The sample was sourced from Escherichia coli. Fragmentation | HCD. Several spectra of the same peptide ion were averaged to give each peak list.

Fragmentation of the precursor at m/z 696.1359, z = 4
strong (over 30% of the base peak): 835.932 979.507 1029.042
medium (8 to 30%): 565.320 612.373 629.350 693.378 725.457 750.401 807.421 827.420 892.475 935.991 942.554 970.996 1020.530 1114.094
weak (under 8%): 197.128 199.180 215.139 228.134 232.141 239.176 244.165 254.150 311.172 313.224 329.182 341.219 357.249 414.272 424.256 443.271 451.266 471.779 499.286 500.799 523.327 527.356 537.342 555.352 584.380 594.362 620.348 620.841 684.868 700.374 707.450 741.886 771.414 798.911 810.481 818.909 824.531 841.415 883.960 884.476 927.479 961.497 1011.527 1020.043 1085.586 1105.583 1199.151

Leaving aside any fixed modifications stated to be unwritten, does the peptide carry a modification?
The answer is no.

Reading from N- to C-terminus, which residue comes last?
Arginine, written R.

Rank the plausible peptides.
AVITGLGIVSSIGNNQQEVLASLREGR
Chance of being right: 99%

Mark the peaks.
int IT-H2O 197.13; int IT 215.14; int GLG 228.13; y2 232.14; int TGLG 329.18; int GLGI 341.22; b5-H2O 424.26; y8^2 451.27; y9^2 500.80; a6 527.36; b6-H2O 537.34; b6 555.35; y10^2 565.32; a7 584.38; b7-H2O 594.36; b7 612.37; y11-H2O^2 620.35; y11-NH3^2 620.84; y11^2 629.35; y12-NH3^2 684.87; y12^2 693.38; y6-NH3 700.37; b8-H2O 707.45; b8 725.46; y13-NH3^2 741.89; y13^2 750.40; y7-NH3 771.41; y14-NH3^2 798.91; y14^2 807.42; b9 824.53; y15-NH3^2 827.42; y15^2 835.93; y16-NH3^2 883.96; y16-NH3^2 13C 884.48; y16^2 892.48; y17-NH3^2 927.48; y17^2 935.99; y18-NH3^2 971.00; y18^2 979.51; y19-H2O^2 1020.04; y19-NH3^2 1020.53; y19^2 1029.04; y20^2 1085.59; y21-NH3^2 1105.58; y21^2 1114.09; y23^2 1199.15

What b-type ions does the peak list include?
b6, b7, b8 and b9.

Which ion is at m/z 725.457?
The annotation at m/z 725.457 is b8, which stands for the first 8 residues (AVITGLGI), charge 1+.

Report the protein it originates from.
3-oxoacyl-[acyl-carrier-protein] synthase 1 (fabB, P0A953), residues 4 to 30.

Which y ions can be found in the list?
y2, y8, y9, y10, y11, y12, y13, y14, y15, y16, y17, y18, y19, y20, y21 and y23.